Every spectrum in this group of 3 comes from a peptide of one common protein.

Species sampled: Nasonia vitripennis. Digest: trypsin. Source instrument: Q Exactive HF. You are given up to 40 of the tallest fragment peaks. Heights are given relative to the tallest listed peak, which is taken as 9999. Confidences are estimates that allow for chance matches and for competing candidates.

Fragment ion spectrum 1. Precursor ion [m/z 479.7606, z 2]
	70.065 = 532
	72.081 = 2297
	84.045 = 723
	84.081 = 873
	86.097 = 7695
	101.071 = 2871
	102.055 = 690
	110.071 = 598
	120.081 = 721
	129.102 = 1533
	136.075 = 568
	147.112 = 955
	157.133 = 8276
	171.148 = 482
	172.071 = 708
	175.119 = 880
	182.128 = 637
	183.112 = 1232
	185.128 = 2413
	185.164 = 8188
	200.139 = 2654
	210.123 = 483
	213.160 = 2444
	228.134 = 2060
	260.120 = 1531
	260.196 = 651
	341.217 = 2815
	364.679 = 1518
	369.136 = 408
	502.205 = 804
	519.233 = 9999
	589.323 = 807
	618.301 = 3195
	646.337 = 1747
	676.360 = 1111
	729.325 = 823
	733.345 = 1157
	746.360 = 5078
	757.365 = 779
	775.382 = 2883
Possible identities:
  LVQVPC[+57.0215]SR | 99%
Fragment assignments: 175.119 y1, 519.233 y4, 260.120 y4^2+, 618.301 y5, 746.360 y6, 213.160 b2, 341.217 b3, 502.205 y4-NH3, 364.679 y6-H2O^2+, 185.164 a2, 200.139 int(VQ-CO), 228.134 int(VQ), 70.065 imm. P, 72.081 imm. V, 84.045 imm. Q-NH3, 86.097 imm. L/I, 101.071 imm. Q

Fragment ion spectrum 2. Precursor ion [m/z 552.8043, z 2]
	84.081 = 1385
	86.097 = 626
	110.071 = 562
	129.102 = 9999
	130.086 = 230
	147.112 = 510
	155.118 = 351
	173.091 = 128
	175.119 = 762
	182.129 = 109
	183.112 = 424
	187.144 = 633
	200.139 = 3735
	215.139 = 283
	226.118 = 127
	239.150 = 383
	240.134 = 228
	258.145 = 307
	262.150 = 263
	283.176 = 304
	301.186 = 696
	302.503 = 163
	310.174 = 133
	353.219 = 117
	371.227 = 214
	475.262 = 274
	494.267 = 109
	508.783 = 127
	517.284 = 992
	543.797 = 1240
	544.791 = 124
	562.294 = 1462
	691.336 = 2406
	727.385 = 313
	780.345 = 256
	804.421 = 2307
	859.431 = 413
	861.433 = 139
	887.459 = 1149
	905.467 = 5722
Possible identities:
  AKTLESNVSR | 99%
Fragment assignments: 175.119 y1, 262.150 y2, 475.262 y4, 562.294 y5, 691.336 y6, 804.421 y7, 905.467 y8, 517.284 y9^2+, 200.139 b2, 301.186 b3, 887.459 y8-H2O, 182.129 b2-H2O, 183.112 b2-NH3, 283.176 b3-H2O, 543.797 precursor-H2O^2+, 187.144 int(TL-CO), 215.139 int(TL), 84.081 imm. K-NH3, 86.097 imm. L/I

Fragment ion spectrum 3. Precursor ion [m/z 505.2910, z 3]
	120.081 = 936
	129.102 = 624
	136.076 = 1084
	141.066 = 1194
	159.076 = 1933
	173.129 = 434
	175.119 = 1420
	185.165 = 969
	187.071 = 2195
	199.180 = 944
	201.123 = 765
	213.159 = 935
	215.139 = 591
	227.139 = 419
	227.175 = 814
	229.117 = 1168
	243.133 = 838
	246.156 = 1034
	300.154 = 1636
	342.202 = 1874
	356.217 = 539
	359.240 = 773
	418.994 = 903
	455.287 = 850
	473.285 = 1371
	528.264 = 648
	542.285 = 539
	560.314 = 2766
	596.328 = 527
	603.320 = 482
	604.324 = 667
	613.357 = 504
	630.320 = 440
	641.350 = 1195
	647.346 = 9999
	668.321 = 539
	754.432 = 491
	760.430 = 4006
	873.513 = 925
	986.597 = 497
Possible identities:
  GELVELLISSNIAR | 99%
Fragment assignments: 175.119 y1, 246.156 y2, 359.240 y3, 473.285 y4, 560.314 y5, 647.346 y6, 760.430 y7, 873.513 y8, 986.597 y9, 187.071 b2, 300.154 b3, 528.264 b5, 641.350 b6, 754.432 b7, 630.320 y6-NH3, 159.076 a2, 613.357 a6, 173.129 int(IS-CO), 185.165 int(LV-CO), 199.180 int(LL-CO), 201.123 int(IS), 213.159 int(LV), 215.139 int(EL-CO), 227.175 int(LL), 229.117 int(VE), 243.133 int(EL), 342.202 int(ELV), 356.217 int(ELL), 455.287 int(LVEL)

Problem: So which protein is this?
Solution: Rab proteins geranylgeranyltransferase component A (100116455, A0A7M7G2A1).

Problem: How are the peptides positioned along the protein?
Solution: GELVELLISSNIAR (169-182), LVQVPCSR (200-207), AKTLESNVSR (454-463).

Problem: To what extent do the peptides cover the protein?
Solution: 5% (32 of 597 residues).